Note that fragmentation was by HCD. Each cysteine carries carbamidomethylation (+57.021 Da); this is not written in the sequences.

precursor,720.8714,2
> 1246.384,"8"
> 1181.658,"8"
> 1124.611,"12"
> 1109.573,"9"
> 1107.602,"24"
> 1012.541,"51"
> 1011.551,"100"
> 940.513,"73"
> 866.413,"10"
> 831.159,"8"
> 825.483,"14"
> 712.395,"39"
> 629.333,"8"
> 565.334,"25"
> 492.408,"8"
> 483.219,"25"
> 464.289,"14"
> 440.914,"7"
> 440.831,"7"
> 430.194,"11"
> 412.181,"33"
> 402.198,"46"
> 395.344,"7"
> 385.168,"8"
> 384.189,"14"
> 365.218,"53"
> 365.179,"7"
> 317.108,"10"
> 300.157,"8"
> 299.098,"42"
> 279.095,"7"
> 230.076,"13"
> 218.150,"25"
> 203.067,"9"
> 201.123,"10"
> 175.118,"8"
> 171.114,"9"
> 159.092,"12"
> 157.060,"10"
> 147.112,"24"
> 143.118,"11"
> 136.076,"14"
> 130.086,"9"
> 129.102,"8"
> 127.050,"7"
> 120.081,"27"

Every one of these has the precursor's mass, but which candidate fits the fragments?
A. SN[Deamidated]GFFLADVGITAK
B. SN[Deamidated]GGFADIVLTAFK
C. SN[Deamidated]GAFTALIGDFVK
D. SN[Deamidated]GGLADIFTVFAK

D: SN[Deamidated]GGLADIFTVFAK.

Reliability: high
Peak identities: 1011.551: y9 | 940.513: y8 | 365.218: y3 | 402.198: a5 | 299.098: b4-18 | 712.395: y6 | 412.181: b5-18 | 120.081: imm. F | 483.219: b6-18 | 565.334: y5 | 218.150: y2 | 1107.602: y10-17 | 147.112: y1 | 825.483: y7 | 464.289: y4 | 230.076: internal N[Deamidated]GG | 430.194: b5 | 143.118: internal GL-28 | 201.123: y2-17 | 317.108: b4 | 203.067: b2 | 130.086: y1-17 | 171.114: internal GL | 1181.658: y11 | 300.157: internal LAD | 129.102: y1-18